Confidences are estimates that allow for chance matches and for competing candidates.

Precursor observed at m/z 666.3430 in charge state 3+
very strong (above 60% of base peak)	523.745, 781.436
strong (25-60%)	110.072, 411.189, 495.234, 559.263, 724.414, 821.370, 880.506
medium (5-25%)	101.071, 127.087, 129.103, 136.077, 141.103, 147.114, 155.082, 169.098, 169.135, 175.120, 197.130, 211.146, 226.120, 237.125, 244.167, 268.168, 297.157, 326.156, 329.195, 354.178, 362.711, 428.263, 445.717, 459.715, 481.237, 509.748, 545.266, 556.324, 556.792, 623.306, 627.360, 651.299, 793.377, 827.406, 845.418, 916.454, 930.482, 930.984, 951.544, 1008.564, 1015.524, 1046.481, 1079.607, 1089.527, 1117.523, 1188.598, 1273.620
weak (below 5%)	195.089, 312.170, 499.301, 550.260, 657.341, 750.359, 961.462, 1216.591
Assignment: HGNRGEP[Oxidation]GPAGAVGPAGAVGPR (75%)
What each peak is:
175.120: y1
329.195: y3
428.263: y4
499.301: y5
556.324: y6
627.360: y7
724.414: y8
362.711: y8^2+
781.436: y9
880.506: y10
951.544: y11
1008.564: y12
1079.607: y13
930.482: y21^2+
195.089: b2
651.299: b6
326.156: b6^2+
821.370: b8
411.189: b8^2+
459.715: b9^2+
495.234: b10^2+
1046.481: b11
523.745: b11^2+
1117.523: b12
559.263: b12^2+
1216.591: b13
1273.620: b14
312.170: y3-NH3
550.260: b12-H2O^2+
623.306: a6
793.377: a8
1089.527: a12
1188.598: a13
127.087: internal GP-CO
141.103: internal PA-CO
155.082: internal GP
169.098: internal PA
226.120: internal GPA
297.157: internal PAGA
110.072: imm(H)
930.984: y21^2+ iso1

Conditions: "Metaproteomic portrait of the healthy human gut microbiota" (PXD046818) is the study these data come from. Fecal samples from existing datasets; LC-MS/MS data-dependent label-free acquisition on Orbitrap instruments, no subcellular or offline peptide fractionation; preparation per original studies. Recorded for this sample: organism: human gut metagenome; material: feces; clinical group: healthy. Proteins were digested with trypsin. Acquisition: HCD on orbitrap.